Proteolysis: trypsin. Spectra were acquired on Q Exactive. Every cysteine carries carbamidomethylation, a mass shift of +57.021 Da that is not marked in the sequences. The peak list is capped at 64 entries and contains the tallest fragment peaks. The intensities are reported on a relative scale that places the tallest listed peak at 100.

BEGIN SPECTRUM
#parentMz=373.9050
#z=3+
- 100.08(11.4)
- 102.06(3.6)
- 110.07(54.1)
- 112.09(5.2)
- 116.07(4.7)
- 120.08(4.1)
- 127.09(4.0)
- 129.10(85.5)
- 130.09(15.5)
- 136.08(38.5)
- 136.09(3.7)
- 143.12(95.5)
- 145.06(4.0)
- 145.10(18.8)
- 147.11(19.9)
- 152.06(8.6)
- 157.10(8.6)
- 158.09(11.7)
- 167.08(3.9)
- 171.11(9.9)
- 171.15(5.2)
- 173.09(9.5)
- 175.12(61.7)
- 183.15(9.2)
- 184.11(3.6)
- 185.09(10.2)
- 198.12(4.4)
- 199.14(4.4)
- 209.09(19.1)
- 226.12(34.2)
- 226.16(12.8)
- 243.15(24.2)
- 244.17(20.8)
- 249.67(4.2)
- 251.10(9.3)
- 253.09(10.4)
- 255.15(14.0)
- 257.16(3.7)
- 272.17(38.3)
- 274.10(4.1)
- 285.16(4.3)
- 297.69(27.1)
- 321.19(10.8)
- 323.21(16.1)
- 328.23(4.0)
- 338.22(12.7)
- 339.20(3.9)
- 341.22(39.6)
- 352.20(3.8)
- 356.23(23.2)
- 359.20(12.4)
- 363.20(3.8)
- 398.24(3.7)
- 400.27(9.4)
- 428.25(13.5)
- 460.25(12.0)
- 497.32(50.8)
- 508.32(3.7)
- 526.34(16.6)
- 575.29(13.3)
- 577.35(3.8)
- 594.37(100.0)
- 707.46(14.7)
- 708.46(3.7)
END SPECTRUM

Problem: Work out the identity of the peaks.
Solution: 175.12 -> y1, 272.17 -> y2, 400.27 -> y3, 497.32 -> y4, 594.37 -> y5, 297.69 -> y5^2, 707.46 -> y6, 171.11 -> b2, 285.16 -> b3, 526.34 -> b5, 158.09 -> y1-NH3, 255.15 -> y2-NH3, 577.35 -> y5-NH3, 198.12 -> b4-H2O^2, 508.32 -> b5-H2O, 143.12 -> a2, 257.16 -> a3, 226.16 -> int. PK, 243.15 -> int. NK, 323.21 -> int. PPK, 356.23 -> int. INK, 112.09 -> R-NH3 immonium

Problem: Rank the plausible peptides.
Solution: GINKIPPKPR
Conf.: near certain

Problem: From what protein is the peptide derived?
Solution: Large ribosomal subunit protein uL30 (rpl-7, Q7SBD5), residues 96 to 105.

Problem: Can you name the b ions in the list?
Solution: b2, b3 and b5.